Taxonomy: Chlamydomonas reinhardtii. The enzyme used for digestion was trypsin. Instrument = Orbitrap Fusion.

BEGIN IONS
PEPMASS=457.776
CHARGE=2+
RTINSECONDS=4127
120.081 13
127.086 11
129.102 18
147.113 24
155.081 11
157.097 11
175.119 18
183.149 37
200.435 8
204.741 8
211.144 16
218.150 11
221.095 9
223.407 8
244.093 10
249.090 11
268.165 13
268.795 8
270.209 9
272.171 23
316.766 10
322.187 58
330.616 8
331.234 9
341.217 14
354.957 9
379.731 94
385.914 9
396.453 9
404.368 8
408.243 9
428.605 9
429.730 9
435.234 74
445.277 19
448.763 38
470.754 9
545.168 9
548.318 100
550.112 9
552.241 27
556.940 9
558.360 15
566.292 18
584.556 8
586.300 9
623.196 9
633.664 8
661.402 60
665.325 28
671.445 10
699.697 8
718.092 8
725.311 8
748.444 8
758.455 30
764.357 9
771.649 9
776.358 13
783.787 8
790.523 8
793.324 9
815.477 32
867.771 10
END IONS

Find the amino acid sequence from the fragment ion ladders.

The uncharged mass of the precursor at m/z 457.776 (2+) is 913.537 Da.

With water plus a proton (19.018) as the starting point, the y ladder from the C-terminus reads:
y1 175.119: +156.101 = R
y2 272.171: +97.052 = P
y3 435.234: +163.063 = Y
y4 548.318: +113.084 = L/I
y5 661.402: +113.084 = L/I
y6 758.455: +97.053 = P
y7 815.477: +57.022 = G
From the final y ion to the full peptide (MH+): 99.07 = V

We match the spectrum to VGPLLYPR, calculated mass 913.539 Da. The masses do not tell L from I, so that choice is not read from the ladders.

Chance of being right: 0.99
What each peak is: 127.09 is internal GP-CO, 129.10 is a2, 155.08 is internal GP, 157.10 is b2, 175.12 is y1, 183.15 is internal PL-CO, 211.14 is internal PL, 268.17 is internal GPL, 272.17 is y2, 379.73 is y6 2+, 408.24 is y7 2+, 435.23 is y3, 548.32 is y4, 661.40 is y5, 758.46 is y6, 815.48 is y7